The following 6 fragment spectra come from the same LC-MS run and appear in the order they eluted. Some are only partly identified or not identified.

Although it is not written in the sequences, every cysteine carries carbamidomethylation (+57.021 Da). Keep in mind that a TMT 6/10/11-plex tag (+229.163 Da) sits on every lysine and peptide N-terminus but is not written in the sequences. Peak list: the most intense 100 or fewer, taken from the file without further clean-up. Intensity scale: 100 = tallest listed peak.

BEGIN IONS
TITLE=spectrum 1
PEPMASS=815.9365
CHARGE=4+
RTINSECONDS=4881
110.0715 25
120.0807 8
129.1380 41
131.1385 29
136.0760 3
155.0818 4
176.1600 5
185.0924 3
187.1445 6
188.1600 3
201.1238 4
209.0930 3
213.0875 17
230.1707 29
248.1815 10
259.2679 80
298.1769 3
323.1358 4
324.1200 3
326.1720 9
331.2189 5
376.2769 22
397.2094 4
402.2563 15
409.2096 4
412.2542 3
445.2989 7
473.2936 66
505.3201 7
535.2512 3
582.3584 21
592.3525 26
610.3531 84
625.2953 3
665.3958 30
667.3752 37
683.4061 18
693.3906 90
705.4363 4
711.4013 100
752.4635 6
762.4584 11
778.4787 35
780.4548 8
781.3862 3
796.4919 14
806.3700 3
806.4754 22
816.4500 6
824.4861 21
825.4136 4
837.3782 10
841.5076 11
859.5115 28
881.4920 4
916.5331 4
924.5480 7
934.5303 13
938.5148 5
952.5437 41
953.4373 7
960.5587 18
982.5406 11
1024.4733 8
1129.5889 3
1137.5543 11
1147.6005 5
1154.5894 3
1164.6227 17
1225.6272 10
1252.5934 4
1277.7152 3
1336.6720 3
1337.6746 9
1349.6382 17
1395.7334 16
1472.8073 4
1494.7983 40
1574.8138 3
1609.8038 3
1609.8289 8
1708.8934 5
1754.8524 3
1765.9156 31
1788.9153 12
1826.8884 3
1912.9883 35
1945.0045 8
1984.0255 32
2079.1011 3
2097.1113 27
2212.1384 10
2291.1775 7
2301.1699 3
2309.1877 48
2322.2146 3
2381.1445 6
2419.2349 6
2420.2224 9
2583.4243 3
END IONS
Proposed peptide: TAAHTIQPDIAFGVDVGIAGDTPGISEK with a sodium ion in place of a proton (+21.982 Da); the site is not settled, 90%
Interpreted peaks:
* 110.0715 = imm H
* 120.0807 = imm F
* 129.1380 = tag reporter
* 131.1385 = tag reporter
* 155.0818 = internal PG
* 185.0924 = internal PD-CO
* 201.1238 = internal IS
* 213.0875 = internal PD
* 230.1707 = whole tag
* 326.1720 = internal PDI
* 331.2189 = b1
* 376.2769 = y1
* 397.2094 = internal PDIA
* 402.2563 = b2
* 445.2989 = a3
* 473.2936 = b3
* 505.3201 = y2
* 582.3584 = a4
* 592.3525 = y3
* 610.3531 = b4
* 683.4061 = a5
* 693.3906 = b5-H2O
* 705.4363 = y4
* 711.4013 = b5
* 762.4584 = y5
* 796.4919 = a6
* 806.4754 = b6-H2O
* 824.4861 = b6
* 841.5076 = y6-H2O
* 859.5115 = y6
* 924.5480 = a7
* 934.5303 = b7-H2O
* 952.5437 = b7
* 960.5587 = y7
* 1137.5543 = y9-NH3
* 1147.6005 = b9-NH3
* 1154.5894 = y9
* 1164.6227 = b9
* 1225.6272 = y10
* 1277.7152 = b10
* 1395.7334 = y12
* 1494.7983 = y13
* 1609.8289 = y14
* 1708.8934 = y15
* 1765.9156 = y16
* 1912.9883 = y17
* 1984.0255 = y18
* 2079.1011 = y19-H2O
* 2097.1113 = y19
* 2212.1384 = y20
* 2291.1775 = y21-H2O
* 2301.1699 = b21
* 2309.1877 = y21
* 2419.2349 = y22-H2O
* 2420.2224 = y22-H2O isotope

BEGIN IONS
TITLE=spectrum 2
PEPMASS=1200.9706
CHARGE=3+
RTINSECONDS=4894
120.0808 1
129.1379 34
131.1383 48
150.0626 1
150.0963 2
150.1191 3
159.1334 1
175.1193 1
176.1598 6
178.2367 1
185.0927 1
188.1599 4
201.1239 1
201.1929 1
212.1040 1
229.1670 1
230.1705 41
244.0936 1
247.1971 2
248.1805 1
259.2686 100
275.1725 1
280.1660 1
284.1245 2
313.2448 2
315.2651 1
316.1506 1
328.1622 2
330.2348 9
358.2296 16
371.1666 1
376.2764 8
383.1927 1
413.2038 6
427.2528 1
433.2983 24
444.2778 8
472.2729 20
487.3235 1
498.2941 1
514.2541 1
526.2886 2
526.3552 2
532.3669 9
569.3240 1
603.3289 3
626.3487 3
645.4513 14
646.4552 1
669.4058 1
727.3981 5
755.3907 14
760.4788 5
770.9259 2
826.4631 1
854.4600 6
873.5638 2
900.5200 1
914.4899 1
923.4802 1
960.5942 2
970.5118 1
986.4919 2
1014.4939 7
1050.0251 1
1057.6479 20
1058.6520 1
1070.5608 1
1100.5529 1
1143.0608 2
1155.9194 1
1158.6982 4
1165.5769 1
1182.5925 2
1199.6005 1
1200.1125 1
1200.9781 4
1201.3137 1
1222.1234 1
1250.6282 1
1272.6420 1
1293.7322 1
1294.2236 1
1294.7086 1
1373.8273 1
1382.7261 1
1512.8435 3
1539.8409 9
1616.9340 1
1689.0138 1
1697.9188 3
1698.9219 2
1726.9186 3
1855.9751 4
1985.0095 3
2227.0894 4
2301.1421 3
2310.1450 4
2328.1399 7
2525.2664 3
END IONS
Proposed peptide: QNPGEVCPAKWEEGGETLTPSLDLVGK isolated at M+2, 99%
PTMs: only the fixed ones | Formula: C150[13C]12H259N36[15N]3O50S
Interpreted peaks:
* 129.1379 = tag reporter
* 131.1383 = tag reporter
* 185.0927 = internal PS
* 201.1239 = internal SL
* 212.1040 = internal NP
* 230.1705 = whole tag
* 244.0936 = internal EGG
* 284.1245 = internal PGE
* 316.1506 = internal SLD
* 330.2348 = a1
* 358.2296 = b1
* 376.2764 = y1
* 383.1927 = internal PGEV
* 413.2038 = internal PSLD
* 433.2983 = y2
* 444.2778 = a2
* 472.2729 = b2
* 526.2886 = internal PSLDL
* 526.3552 = internal PAK
* 532.3669 = y3
* 569.3240 = b3
* 626.3487 = b4
* 645.4513 = y4
* 646.4552 = y4 isotope
* 727.3981 = a5
* 755.3907 = b5
* 760.4788 = y5
* 826.4631 = a6
* 854.4600 = b6
* 873.5638 = y6
* 960.5942 = y7
* 986.4919 = a7
* 1014.4939 = b7
* 1057.6479 = y8
* 1058.6520 = y8 isotope
* 1158.6982 = y9
* 1539.8409 = b10
* 1855.9751 = y16-H2O
* 2227.0894 = b16
* 2310.1450 = b17-H2O
* 2328.1399 = b17
* 2525.2664 = b19-NH3

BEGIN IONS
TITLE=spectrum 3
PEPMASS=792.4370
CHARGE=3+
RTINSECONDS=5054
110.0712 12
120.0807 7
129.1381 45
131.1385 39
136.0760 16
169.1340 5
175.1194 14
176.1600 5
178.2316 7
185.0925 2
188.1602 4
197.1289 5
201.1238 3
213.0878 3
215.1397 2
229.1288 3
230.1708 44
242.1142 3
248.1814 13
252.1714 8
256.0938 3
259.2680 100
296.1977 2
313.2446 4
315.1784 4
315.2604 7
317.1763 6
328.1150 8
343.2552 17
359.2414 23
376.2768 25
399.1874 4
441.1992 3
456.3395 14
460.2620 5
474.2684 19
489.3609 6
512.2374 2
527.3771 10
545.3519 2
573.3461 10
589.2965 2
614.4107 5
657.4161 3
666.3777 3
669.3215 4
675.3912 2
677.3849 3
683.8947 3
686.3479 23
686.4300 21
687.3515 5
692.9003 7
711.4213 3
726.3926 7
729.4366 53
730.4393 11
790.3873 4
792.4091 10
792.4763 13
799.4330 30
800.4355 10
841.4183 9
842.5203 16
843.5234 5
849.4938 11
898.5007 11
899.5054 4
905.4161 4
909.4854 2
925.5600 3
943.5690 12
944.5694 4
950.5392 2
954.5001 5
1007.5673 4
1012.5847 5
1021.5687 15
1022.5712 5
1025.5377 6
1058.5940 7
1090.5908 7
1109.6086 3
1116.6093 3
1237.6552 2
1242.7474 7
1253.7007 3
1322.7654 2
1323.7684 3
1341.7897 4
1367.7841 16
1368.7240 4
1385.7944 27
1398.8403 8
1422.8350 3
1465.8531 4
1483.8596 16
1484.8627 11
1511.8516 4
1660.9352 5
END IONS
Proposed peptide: LIASDLTNGTM(+15.99)IVLPDDLAR isolated at M+2, 55% / LIASDLTN(+0.98)GTM(+15.99)IVLPDDLAR isolated at M+1, 40%
Interpreted peaks under the best match:
* 129.1381 = tag reporter
* 131.1385 = tag reporter
* 175.1194 = y1
* 229.1288 = y2-NH3
* 230.1708 = whole tag
* 315.2604 = a1
* 328.1150 = internal PDD
* 343.2552 = b1
* 359.2414 = y3
* 441.1992 = internal LPDD
* 456.3395 = b2
* 474.2684 = y4
* 512.2374 = internal PDDLA
* 527.3771 = b3
* 589.2965 = y5
* 614.4107 = b4
* 669.3215 = y6-NH3
* 686.3479 = y6
* 687.3515 = y6 isotope
* 711.4213 = b5-H2O
* 729.4366 = b5
* 730.4393 = b5 isotope
* 799.4330 = y7
* 800.4355 = y7 isotope
* 842.5203 = b6
* 843.5234 = b6 isotope
* 898.5007 = y8
* 899.5054 = y8 isotope
* 925.5600 = b7-H2O
* 943.5690 = b7
* 944.5694 = b7 isotope

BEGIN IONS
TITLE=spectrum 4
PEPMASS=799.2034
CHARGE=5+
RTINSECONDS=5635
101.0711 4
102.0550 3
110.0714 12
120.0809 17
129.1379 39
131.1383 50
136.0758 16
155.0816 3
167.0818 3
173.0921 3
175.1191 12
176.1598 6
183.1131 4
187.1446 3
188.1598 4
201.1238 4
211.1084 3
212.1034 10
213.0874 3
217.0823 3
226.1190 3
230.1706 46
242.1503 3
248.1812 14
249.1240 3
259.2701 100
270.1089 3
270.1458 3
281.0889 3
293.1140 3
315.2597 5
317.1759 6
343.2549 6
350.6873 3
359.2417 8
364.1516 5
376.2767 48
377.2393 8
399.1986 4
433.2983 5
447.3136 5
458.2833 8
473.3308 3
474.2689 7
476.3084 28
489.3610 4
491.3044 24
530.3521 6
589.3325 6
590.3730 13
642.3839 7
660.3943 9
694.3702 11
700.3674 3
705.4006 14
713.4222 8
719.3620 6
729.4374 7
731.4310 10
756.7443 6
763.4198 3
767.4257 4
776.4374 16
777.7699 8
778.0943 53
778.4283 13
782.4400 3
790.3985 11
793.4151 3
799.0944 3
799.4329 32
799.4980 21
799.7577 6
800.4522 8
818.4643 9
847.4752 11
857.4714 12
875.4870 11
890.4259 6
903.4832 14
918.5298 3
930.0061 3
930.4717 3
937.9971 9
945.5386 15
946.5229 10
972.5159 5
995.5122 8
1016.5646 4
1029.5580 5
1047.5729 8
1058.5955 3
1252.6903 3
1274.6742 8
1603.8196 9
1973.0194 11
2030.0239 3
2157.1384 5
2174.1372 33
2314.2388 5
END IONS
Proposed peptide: FVPSASGATFDTPNPATGETLM(+15.99)TLYEAQAADVDK isolated at M+2, 85%
PTMs: oxidation on M22 | Formula: C170[13C]8H275N39[15N]2O60S
Interpreted peaks:
* 101.0711 = imm Q
* 102.0550 = imm E
* 120.0809 = imm F
* 129.1379 = tag reporter
* 131.1383 = tag reporter
* 136.0758 = imm Y
* 230.1706 = whole tag
* 270.1458 = internal PAT
* 364.1516 = internal TFD
* 376.2767 = y1
* 377.2393 = b1
* 476.3084 = b2
* 491.3044 = y2
* 590.3730 = y3
* 642.3839 = b4-H2O
* 660.3943 = b4
* 705.4006 = y4
* 713.4222 = b5-H2O
* 731.4310 = b5
* 776.4374 = y5
* 818.4643 = b6
* 847.4752 = y6
* 857.4714 = b7-H2O
* 875.4870 = b7
* 918.5298 = a8
* 946.5229 = b8
* 1029.5580 = b9-H2O
* 1047.5729 = b9

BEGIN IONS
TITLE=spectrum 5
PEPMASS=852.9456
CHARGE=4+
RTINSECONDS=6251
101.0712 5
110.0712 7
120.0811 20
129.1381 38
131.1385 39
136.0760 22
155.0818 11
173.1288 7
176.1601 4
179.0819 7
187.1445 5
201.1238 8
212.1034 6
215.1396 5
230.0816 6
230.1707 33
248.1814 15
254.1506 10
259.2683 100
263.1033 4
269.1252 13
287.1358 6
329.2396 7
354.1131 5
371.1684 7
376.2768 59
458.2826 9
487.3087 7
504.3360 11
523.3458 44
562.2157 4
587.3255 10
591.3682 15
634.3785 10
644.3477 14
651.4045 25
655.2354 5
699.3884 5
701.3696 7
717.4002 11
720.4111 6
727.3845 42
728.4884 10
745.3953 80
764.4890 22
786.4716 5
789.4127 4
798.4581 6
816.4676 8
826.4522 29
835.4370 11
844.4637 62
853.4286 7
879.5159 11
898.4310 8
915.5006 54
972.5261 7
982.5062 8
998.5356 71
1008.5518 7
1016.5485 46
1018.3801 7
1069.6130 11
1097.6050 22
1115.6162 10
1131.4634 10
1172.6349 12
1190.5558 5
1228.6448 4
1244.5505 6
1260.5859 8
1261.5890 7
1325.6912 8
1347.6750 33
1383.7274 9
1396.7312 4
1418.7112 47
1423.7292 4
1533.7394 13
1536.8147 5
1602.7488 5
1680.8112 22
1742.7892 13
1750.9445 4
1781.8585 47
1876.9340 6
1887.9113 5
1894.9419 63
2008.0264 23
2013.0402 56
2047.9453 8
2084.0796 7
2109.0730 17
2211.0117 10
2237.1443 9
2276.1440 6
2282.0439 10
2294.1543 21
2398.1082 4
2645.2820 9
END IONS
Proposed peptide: VEEGTVATVGQTIITFDAPGYEDLQFK with a sodium ion in place of a proton (+21.982 Da); the site is not settled, 90%
Interpreted peaks:
* 101.0712 = imm Q
* 120.0811 = imm F
* 129.1381 = tag reporter
* 131.1385 = tag reporter
* 136.0760 = imm Y
* 155.0818 = internal PG
* 173.1288 = internal TV-CO
* 187.1445 = internal TI-CO
* 201.1238 = internal TV
* 215.1396 = internal TI
* 230.1707 = whole tag
* 269.1252 = internal GQT-H2O
* 287.1358 = internal GQT
* 329.2396 = b1
* 376.2768 = y1
* 458.2826 = b2
* 523.3458 = y2
* 562.2157 = internal PGYED
* 587.3255 = b3
* 634.3785 = y3-NH3
* 644.3477 = b4
* 651.4045 = y3
* 717.4002 = a5
* 727.3845 = b5-H2O
* 745.3953 = b5
* 764.4890 = y4
* 816.4676 = a6
* 826.4522 = b6-H2O
* 844.4637 = b6
* 879.5159 = y5
* 915.5006 = b7
* 998.5356 = b8-H2O
* 1008.5518 = y6
* 1016.5485 = b8
* 1097.6050 = b9-H2O
* 1115.6162 = b9
* 1172.6349 = b10
* 1228.6448 = y8
* 1325.6912 = y9
* 1383.7274 = b12-H2O
* 1396.7312 = y10
* 1533.7394 = y11
* 1680.8112 = y12
* 1781.8585 = y13
* 1876.9340 = y14-H2O
* 1894.9419 = y14
* 2008.0264 = y15
* 2013.0402 = b17
* 2084.0796 = b18
* 2109.0730 = y16
* 2237.1443 = y17
* 2276.1440 = y18-H2O
* 2294.1543 = y18
* 2645.2820 = b23

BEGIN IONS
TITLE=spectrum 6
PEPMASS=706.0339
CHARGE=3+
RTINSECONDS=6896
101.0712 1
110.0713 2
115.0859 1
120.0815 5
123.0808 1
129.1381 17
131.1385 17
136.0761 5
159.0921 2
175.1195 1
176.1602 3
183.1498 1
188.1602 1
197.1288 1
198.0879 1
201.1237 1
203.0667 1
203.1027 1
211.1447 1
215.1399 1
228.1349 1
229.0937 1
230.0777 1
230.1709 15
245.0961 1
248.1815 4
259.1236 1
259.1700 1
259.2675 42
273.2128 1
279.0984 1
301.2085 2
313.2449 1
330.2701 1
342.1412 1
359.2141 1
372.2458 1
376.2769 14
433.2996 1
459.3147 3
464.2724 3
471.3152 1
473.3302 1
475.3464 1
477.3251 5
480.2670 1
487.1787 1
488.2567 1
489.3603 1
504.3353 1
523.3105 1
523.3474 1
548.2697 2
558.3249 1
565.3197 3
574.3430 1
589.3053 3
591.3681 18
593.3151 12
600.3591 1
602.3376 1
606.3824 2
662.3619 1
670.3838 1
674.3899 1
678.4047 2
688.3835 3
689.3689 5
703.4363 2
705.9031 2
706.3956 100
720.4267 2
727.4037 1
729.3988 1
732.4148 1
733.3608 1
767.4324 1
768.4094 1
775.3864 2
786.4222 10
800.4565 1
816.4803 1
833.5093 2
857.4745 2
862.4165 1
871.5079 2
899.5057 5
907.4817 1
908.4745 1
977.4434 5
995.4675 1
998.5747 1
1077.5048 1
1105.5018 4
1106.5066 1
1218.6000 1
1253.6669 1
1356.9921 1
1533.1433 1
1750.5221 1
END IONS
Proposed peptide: EETWSDQILNFM(+15.99)K isolated at M+1, 99%
PTMs: oxidation on M12 | Formula: C89[13C]8H149N19[15N]2O29S
Interpreted peaks:
* 101.0712 = imm Q
* 120.0815 = imm F
* 129.1381 = tag reporter
* 131.1385 = tag reporter
* 159.0921 = imm W
* 230.1709 = whole tag
* 359.2141 = b1
* 376.2769 = y1
* 459.3147 = y2-CH4SO
* 488.2567 = b2
* 523.3105 = y2
* 589.3053 = b3
* 606.3824 = y3-CH4SO
* 670.3838 = y3
* 720.4267 = y4-CH4SO
* 775.3864 = b4
* 833.5093 = y5-CH4SO
* 862.4165 = b5
* 977.4434 = b6
* 1077.5048 = a7
* 1105.5018 = b7
* 1106.5066 = b7 isotope

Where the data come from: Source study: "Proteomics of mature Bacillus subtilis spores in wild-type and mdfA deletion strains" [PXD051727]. Source organism: Bacillus subtilis PY79. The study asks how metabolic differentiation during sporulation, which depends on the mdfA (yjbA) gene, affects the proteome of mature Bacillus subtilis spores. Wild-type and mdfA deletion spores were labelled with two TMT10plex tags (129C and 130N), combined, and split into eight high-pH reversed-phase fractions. Sample details: strain: PY79; material: mature spores; extract: high pH reversed-phase peptide fraction; fraction: 4. Proteolysis was carried out with trypsin. Data acquired on Orbitrap Fusion.